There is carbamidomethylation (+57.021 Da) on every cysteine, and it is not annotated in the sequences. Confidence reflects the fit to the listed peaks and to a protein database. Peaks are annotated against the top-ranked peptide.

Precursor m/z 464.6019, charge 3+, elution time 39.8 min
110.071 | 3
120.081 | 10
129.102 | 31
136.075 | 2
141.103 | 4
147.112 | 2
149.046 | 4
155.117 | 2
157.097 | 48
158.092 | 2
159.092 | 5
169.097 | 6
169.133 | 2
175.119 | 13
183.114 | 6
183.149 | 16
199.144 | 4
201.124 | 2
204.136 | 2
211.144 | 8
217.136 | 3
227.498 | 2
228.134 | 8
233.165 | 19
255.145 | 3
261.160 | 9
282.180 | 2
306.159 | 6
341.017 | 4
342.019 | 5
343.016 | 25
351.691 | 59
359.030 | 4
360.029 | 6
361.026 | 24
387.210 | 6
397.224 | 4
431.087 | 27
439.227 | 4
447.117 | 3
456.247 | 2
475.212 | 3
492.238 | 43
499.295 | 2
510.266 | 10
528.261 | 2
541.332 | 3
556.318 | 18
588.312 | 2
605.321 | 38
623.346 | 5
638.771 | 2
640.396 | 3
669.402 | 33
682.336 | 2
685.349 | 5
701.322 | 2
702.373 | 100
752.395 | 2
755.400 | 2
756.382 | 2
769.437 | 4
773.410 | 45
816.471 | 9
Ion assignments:
m/z 175.119: y1 +R
m/z 439.227: y3 +TY
m/z 510.266: y4 +A
m/z 623.346: y5 +I
m/z 752.395: y6 +E
m/z 541.332: b5
m/z 640.396: b6 +V
m/z 769.437: b7 +E
m/z 158.092: y1-17
m/z 136.075: Y immonium
Call: KLALDVEIATYR [0.80]
Observed mass: 1390.784 Da

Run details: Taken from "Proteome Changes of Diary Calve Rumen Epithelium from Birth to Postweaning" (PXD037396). The origin of the sample is Bos taurus. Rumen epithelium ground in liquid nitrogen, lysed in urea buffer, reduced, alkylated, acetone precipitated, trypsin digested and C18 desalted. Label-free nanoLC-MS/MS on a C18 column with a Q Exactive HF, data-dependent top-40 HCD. Recorded for this sample: strain: Holstein; material: rumen epithelium. The digest was prepared with trypsin. The peptide ions were fragmented by HCD; the mass spectrometer was Q Exactive HF.